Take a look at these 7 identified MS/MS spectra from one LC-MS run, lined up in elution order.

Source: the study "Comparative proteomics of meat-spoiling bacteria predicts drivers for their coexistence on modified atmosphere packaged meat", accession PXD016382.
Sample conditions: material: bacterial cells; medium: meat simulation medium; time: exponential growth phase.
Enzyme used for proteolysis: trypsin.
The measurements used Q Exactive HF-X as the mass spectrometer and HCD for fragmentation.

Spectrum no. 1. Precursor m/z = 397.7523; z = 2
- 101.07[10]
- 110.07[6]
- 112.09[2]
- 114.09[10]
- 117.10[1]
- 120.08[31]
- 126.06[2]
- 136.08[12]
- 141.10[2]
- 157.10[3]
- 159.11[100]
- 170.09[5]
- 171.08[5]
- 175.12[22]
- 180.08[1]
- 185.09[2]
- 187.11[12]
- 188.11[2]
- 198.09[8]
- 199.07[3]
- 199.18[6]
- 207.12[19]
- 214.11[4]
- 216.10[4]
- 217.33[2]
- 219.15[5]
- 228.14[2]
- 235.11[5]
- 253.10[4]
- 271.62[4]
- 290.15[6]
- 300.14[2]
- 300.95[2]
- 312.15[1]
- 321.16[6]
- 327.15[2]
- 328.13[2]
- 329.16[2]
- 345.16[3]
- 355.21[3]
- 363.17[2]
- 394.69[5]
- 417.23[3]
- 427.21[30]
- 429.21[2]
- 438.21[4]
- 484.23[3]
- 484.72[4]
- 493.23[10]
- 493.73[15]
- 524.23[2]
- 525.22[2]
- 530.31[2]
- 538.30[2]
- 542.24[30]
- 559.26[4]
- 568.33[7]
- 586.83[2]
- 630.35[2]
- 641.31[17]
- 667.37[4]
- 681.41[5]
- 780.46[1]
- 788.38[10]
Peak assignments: 355.21 y3 +AHK, 568.33 y5 +NV, 681.41 y6 +I, 199.18 a2, 110.07 Imm-H
Peptide matches:
#1 IINVAHK (fairly confident)
Mods: none
Chemical formula: C36H63N11O9
Calculated monoisotopic mass: 793.4810 Da

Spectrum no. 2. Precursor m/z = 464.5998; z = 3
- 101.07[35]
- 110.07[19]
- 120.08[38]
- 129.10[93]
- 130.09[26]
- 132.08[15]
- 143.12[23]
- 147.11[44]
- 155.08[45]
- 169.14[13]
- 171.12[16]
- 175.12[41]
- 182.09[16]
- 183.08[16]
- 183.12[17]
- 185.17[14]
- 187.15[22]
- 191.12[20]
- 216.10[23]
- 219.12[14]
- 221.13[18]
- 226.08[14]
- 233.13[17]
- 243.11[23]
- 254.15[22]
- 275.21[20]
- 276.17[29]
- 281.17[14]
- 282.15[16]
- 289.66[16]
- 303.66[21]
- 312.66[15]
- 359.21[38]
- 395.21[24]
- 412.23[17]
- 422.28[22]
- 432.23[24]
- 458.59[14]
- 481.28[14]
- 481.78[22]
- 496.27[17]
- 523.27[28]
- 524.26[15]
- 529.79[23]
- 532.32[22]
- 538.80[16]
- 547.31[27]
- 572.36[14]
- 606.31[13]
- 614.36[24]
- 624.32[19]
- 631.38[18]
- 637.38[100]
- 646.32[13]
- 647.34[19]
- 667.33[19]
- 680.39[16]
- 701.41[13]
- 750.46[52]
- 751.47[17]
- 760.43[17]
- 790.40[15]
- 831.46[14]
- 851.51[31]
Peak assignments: 147.11 y1 +K, 275.21 y2 +K, 422.28 y3 +F, 637.38 y5 +SQ, 750.46 y6 +L, 851.51 y7 +T, 547.31 y9++ +NQ, 129.10 y1-H2O, 130.09 y1-NH3, 481.28 y8-H2O++, 481.78 y8-NH3++, 538.80 y9-NH3++, 182.09 b2-H2O, 183.08 b2-NH3, 282.15 b3-NH3, 395.21 b4-H2O, 523.27 b5-H2O, 624.32 b6-H2O, 101.07 a1, 458.59 precursor-H2O+++, 120.08 Imm-F
Peptide matches:
#1 QAVNQTLSQFKK (confident)
Mods: none
Chemical formula: C61H102N18O19
Calculated monoisotopic mass: 1390.7569 Da

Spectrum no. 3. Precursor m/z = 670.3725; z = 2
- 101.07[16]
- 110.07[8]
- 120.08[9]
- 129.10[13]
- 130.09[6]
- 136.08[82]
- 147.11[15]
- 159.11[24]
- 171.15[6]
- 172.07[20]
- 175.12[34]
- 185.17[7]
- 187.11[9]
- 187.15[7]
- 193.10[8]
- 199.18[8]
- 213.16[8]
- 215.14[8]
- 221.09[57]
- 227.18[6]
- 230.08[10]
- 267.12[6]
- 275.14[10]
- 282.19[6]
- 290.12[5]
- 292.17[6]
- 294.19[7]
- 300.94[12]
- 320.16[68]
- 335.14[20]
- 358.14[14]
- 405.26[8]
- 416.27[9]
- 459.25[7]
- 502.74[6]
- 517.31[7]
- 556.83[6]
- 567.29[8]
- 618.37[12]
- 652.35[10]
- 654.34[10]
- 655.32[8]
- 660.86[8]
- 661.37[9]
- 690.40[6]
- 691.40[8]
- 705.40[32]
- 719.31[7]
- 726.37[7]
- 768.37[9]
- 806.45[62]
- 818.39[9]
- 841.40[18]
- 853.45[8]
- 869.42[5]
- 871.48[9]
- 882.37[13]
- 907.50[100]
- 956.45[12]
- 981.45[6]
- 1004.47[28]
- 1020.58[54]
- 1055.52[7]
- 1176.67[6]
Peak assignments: 175.12 y1 +R, 416.27 y3 +IQ, 517.31 y4 +T, 618.37 y5 +T, 705.40 y6 +S, 806.45 y7 +T, 907.50 y8 +T, 1020.58 y9 +L, 1176.67 y11 +GV, 221.09 b2 +YG, 320.16 b3 +V, 193.10 a2, 292.17 a3, 661.37 precursor-H2O++, 185.17 int. VL-CO, 187.15 int. LT-CO, 213.16 int. VL, 215.14 int. LT, 101.07 Imm-Q, 136.08 Imm-Y
Peptide matches:
#1 YGVLTTSTTIQR (confident)
Mods: none
Chemical formula: C58H98N16O20
Calculated monoisotopic mass: 1338.7143 Da

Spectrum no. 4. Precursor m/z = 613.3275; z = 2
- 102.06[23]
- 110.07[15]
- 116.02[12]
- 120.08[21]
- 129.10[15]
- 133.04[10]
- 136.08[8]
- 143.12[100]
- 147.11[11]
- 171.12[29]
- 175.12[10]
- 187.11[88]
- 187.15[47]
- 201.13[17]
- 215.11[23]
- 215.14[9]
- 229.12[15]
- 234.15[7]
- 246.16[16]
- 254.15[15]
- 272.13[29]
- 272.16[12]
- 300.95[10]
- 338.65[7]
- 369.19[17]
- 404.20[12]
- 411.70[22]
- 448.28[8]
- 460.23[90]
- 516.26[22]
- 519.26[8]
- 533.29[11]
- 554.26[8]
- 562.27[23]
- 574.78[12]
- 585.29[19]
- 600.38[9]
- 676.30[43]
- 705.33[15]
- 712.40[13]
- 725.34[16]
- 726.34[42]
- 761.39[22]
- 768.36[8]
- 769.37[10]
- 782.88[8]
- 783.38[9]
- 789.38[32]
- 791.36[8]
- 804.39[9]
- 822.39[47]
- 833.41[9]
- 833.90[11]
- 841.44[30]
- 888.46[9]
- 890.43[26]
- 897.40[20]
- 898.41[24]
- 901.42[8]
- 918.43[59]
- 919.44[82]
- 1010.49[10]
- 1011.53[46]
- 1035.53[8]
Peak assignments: 147.11 y1 +K, 234.15 y2 +S, 448.28 y4 +TL, 712.40 y6 +TY, 841.44 y7 +E, 215.11 b2 +DV, 272.13 b3 +G, 129.10 y1-H2O, 187.11 a2, 102.06 Imm-E, 136.08 Imm-Y
Peptide matches:
#1 DVGIETYTLSK (confident)
Mods: none
Chemical formula: C54H88N12O20
Calculated monoisotopic mass: 1224.6238 Da
Likely also present: GITINTSHIEYETEAR, 3+, precursor 611.98. Ions: 171.12 b2, 175.12 y1, 246.16 y2, 272.16 b3, 768.36 y6, 897.40 y7, 1010.49 y8

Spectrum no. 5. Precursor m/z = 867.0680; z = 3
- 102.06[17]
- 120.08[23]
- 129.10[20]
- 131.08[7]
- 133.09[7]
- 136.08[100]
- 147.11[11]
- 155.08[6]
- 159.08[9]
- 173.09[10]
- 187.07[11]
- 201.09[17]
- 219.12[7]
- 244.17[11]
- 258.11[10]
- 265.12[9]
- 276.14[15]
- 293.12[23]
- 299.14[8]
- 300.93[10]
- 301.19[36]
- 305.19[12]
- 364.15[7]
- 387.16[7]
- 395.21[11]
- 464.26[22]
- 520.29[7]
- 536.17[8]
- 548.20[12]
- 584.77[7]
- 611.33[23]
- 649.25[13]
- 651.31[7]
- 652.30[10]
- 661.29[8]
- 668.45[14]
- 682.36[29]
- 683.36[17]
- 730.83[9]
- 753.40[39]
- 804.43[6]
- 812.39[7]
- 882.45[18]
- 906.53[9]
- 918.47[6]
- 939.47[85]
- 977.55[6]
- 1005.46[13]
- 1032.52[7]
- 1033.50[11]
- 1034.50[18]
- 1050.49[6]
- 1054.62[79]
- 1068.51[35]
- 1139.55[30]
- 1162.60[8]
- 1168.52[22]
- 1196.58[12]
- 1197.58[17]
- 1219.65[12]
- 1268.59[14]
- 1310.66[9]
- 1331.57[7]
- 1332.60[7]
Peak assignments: 147.11 y1 +K, 244.17 y2 +P, 301.19 y3 +G, 464.26 y4 +Y, 611.33 y5 +F, 682.36 y6 +A, 753.40 y7 +A, 882.45 y8 +E, 939.47 y9 +G, 1068.51 y10 +E, 1139.55 y11 +A, 1268.59 y12 +E, 1032.52 y18++, 159.08 b2 +SA, 536.17 b5 +M(ox)DD, 649.25 b6 +L, 1005.46 b9 +KLD, 584.77 b10++ +Y, 730.83 b12++ +YE, 129.10 y1-H2O, 1050.49 y10-H2O, 131.08 a2, 155.08 int. GP, 173.09 int. EA-CO, 187.07 int. EG, 201.09 int. EA, 219.12 int. AF, 258.11 int. AEG, 265.12 int. YE-CO, 293.12 int. YE, 364.15 int. YEA, 102.06 Imm-E, 120.08 Imm-F, 136.08 Imm-Y
Peptide matches:
#1 SAM(ox)DDLKLDYYEAEGEAAFYGPK (confident)
Mods: oxidation on M3
Chemical formula: C116H167N25O41S
Calculated monoisotopic mass: 2598.1472 Da

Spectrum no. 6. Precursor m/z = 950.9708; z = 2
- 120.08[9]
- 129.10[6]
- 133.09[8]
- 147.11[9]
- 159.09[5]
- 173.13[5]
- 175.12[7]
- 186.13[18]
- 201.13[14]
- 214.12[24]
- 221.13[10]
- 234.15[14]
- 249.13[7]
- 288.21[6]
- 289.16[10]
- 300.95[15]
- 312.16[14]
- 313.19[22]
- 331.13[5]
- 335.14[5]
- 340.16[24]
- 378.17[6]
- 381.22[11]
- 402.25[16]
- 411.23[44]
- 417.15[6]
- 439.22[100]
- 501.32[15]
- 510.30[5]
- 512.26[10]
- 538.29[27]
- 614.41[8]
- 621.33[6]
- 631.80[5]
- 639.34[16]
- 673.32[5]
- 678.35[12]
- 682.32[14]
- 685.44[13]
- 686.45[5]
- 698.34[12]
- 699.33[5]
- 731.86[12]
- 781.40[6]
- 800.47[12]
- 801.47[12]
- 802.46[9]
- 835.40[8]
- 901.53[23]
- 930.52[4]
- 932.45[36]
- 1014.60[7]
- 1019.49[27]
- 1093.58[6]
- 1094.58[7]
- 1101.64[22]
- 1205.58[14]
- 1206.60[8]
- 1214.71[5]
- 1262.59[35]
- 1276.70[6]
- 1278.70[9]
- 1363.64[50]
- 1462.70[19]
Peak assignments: 147.11 y1 +K, 234.15 y2 +S, 381.22 y3 +F, 512.26 y4 +M, 698.34 y5 +W, 835.40 y6 +H, 932.45 y7 +P, 1019.49 y8 +S, 1205.58 y9 +W, 1262.59 y10 +G, 631.80 y10++, 1363.64 y11 +T, 682.32 y11++, 1462.70 y12 +V, 731.86 y12++, 781.40 y13++ +V, 340.16 b3 +(pyro)-QDI, 439.22 b4 +V, 538.29 b5 +V, 639.34 b6 +T, 129.10 y1-H2O, 673.32 y11-H2O++, 621.33 b6-H2O, 678.35 b7-H2O, 312.16 a3, 411.23 a4, 510.30 a5, 173.13 int. VT-CO, 201.13 int. VT, 120.08 Imm-F, 159.09 Imm-W
Peptide matches:
#1 (pyro)-QDIVVTGWSPHWMFSK (confident)
Mods: cyclisation to pyroglutamate on the N-terminus
Chemical formula: C90H125N21O23S
Calculated monoisotopic mass: 1899.8978 Da

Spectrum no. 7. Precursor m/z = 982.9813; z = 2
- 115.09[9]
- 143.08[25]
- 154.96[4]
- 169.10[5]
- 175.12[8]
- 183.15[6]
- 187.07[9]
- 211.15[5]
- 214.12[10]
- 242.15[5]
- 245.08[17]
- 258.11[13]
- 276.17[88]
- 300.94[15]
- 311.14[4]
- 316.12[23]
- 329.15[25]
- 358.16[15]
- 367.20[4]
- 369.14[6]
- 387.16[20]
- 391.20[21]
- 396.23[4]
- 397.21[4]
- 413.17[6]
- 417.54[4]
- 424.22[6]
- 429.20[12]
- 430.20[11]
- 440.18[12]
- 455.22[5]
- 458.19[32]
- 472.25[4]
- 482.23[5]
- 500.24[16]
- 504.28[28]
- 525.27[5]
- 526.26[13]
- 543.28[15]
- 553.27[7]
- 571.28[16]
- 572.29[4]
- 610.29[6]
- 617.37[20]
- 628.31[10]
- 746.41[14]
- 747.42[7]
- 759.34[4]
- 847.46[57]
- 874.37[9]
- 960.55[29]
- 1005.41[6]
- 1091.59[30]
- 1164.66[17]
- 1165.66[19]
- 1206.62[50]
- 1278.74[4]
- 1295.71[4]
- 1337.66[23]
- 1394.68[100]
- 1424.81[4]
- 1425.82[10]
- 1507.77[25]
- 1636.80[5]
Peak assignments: 175.12 y1 +R, 276.17 y2 +T, 391.20 y3 +D, 504.28 y4 +L, 617.37 y5 +I, 746.41 y6 +E, 847.46 y7 +T, 960.55 y8 +I, 1091.59 y9 +M, 1206.62 y10 +D, 1337.66 y11 +M, 1394.68 y12 +G, 1507.77 y13 +L, 143.08 b2 +AA, 214.12 b3 +A, 329.15 b4 +D, 458.19 b5 +E, 571.28 b6 +L, 628.31 b7 +G, 759.34 b8 +M, 874.37 b9 +D, 1005.41 b10 +M, 311.14 b4-H2O, 440.18 b5-H2O, 553.27 b6-H2O, 610.29 b7-H2O, 115.09 a2, 430.20 a5, 543.28 a6, 187.07 int. AD, 245.08 int. DE, 258.11 int. AAD, 316.12 int. ADE, 358.16 int. DEL, 387.16 int. AADE, 429.20 int. ADEL
Peptide matches:
#1 AAADELGMDMITEILDTR (confident)
Mods: none
Chemical formula: C81H137N21O31S2
Calculated monoisotopic mass: 1963.9231 Da